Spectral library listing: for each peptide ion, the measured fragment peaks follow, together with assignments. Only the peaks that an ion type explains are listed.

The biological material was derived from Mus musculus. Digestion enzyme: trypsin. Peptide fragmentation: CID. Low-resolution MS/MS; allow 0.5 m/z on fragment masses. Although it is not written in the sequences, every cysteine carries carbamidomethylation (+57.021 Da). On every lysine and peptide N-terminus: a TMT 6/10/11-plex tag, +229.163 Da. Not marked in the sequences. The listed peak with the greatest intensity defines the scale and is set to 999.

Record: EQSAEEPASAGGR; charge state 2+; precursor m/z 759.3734
* 615.20 ... 999 <y7>
* 903.37 ... 912 <b6>
* 750.27 ... 604 <precursor-H2O++>
* 744.29 ... 444 <y8>
* 774.23 ... 374 <b5>
* 1159.50 ... 227 <y12>
* 1031.46 ... 195 <y11>
* 1071.38 ... 175 <b8>
* 645.21 ... 172 <b4>
* 359.22 ... 159 <b1>
* 487.15 ... 142 <b2>
* 557.24 ... 128 <b3-NH3>
* 1158.53 ... 103 <b9>
* 574.24 ... 95 <b3>
* 873.30 ... 90 <y9>
* 616.17 ... 89 <y7 isotope>
* 904.41 ... 81 <b6 isotope>
* 1229.33 ... 78 <b10>
* 1343.41 ... 63 <b12>
* 1032.42 ... 41 <y11 isotope>
* 1344.46 ... 39 <b12 isotope>
* 447.13 ... 39 <y5>
How sure: 99%

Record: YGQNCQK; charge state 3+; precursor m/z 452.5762
* 446.78 ... 999 <precursor-H2O+++>
* 426.74 ... 791 <b5++>
* 376.24 ... 583 <y1>
* 504.26 ... 407 <y2>
* 482.19 ... 299 <y6++>
* 490.79 ... 286 <b6++>
* 332.81 ... 272 <y3++>
* 389.81 ... 148 <y4++>
* 578.18 ... 138 <b3>
* 692.15 ... 136 <b4>
* 346.74 ... 93 <b4++>
* 377.20 ... 76 <y1 isotope>
* 505.19 ... 63 <y2 isotope>
* 252.69 ... 53 <y2++>
* 693.22 ... 41 <b4 isotope>
* 664.20 ... 31 <y3>
* 579.24 ... 29 <b3 isotope>
* 852.27 ... 26 <b5>
* 393.14 ... 24 <b1>
How sure: 98%

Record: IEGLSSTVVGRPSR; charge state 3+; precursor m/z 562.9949
* 556.96 ... 999 <precursor-H2O+++>
* 757.12 ... 658 <b13++>
* 608.45 ... 460 <y12++>
* 664.86 ... 365 <b11++>
* 654.22 ... 346 <y6-NH3>
* 729.54 ... 326 <b5>
* 672.62 ... 252 <y13++>
* 359.12 ... 160 <y3>
* 642.29 ... 157 <b4>
* 655.19 ... 136 <y6-NH3 isotope>
* 472.24 ... 117 <b2>
* 459.20 ... 63 <b7++>
* 436.39 ... 62 <y8++>
* 515.17 ... 55 <y4>
* 643.30 ... 51 <b4 isotope>
* 175.08 ... 47 <y1>
* 315.26 ... 45 <a1>
* 473.23 ... 43 <b2 isotope>
How sure: 99%